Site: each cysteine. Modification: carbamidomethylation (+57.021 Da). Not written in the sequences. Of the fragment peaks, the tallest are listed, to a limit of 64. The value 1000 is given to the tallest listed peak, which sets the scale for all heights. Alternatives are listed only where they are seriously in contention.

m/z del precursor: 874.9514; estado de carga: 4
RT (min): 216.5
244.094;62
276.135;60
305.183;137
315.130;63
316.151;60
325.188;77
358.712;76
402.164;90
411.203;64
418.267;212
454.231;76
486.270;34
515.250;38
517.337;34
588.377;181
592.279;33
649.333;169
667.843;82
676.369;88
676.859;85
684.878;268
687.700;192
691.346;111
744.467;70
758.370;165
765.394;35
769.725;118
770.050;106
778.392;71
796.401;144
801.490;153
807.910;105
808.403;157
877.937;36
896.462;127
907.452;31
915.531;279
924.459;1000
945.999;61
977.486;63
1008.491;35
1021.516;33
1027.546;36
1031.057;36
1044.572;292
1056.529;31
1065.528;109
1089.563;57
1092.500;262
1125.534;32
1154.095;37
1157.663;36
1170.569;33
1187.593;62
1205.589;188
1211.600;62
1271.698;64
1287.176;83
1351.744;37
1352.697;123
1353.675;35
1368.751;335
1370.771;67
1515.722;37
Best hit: ERSIYFQPPSFYVSAQDLPNIENGGVAVLTGK (99%)
Modified residues: none; Cleavages seen: 20 of 31; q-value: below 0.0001; Protein: Apoptosis-inducing factor 1, mitochondrial (Aifm1, Q9Z0X1); Position in protein: 199-230; Taxon: Mus musculus; Order not shown by the fragments: E1-I4, P9-S10, F11-Y12, S14-D17, G25-V26, T30-K32
Interpreted peaks: 244.094 = internal QD, 276.135 = internal FQ, 305.183 = y3, 315.130 = internal AQD, 325.188 = internal LPN, 402.164 = internal SAQD, 418.267 = y4, 454.231 = internal QDLP, 486.270 = b4, 517.337 = y5, 588.377 = y6, 592.279 = internal PPSFY, 649.333 = b5, 667.843 = b11-H2O 2+, 676.369 = y14-NH3 2+, 684.878 = y14 2+, 691.346 = internal PPSFYV, 744.467 = y8, 758.370 = b12 2+, 778.392 = b6-H2O, 796.401 = b6, 801.490 = y9, 807.910 = b13 2+, 877.937 = b15-H2O 2+, 896.462 = a7, 915.531 = y10, 924.459 = b7, 1008.491 = b17 2+, 1021.516 = b8, 1027.546 = y11-NH3, 1044.572 = y11, 1157.663 = y12, 1170.569 = b20 2+, 1187.593 = b10-H2O, 1205.589 = b10, 1271.698 = y13, 1287.176 = y25 2+, 1351.744 = y14-NH3, 1368.751 = y14, 1515.722 = b12

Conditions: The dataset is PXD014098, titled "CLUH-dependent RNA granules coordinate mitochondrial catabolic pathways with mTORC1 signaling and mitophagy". Organism: Mus musculus. The sample: material: primary hepatocytes; genotype: liver-specific Cluh knockout. Protein cleavage by trypsin. Fragmentation: HCD; instrument: Q Exactive.